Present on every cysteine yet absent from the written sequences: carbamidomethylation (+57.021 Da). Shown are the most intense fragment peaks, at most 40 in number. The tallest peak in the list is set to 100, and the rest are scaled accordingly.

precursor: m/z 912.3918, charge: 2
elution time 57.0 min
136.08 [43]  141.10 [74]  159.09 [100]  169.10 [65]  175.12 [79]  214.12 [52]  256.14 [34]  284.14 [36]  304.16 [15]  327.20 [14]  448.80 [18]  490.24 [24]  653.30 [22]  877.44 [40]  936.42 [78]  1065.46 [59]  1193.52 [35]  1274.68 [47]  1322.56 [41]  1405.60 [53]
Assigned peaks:
mz,ion
175.12,y1+
304.16,y2+
490.24,y3+
653.30,y4+
936.42,y7+
1065.46,y8+
1193.52,y9+
1322.56,y10+
169.10,b2+
1405.60,y11-CH4SO+
141.10,a2+
256.14,internal PW-CO
284.14,internal PW
136.08,imm. Y
159.09,imm. W
First choice: APWM(+15.99)EQEGPEYWER (confidence 98%)
PTMs: oxidation on M4; Chemical formula: C82H110N20O26S; Mass error: +3.8 ppm; Cleavages seen: 9 of 13

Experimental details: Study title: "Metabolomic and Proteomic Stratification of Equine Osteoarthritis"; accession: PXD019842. Species: Equus caballus. Sample details: material: synovial fluid; extract: ProteoMiner depleted. The sample was digested using trypsin. Which instrument? Q Exactive.